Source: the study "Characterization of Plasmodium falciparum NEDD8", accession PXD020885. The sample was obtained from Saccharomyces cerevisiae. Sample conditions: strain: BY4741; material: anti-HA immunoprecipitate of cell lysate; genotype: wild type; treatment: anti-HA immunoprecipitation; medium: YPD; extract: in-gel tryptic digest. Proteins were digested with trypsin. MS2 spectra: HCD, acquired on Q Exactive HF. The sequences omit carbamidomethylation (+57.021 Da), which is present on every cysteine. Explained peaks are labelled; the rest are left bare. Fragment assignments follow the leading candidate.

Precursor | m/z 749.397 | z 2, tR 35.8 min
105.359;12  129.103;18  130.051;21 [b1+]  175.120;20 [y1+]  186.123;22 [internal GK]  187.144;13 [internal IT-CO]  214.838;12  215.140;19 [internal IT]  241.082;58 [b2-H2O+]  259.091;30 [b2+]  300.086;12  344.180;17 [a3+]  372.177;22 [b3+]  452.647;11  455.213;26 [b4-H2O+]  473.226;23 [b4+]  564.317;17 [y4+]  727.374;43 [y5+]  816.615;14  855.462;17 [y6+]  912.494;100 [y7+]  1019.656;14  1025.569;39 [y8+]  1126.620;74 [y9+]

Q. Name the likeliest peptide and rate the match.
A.
  (+42.01)-SEITLGKYLFER - good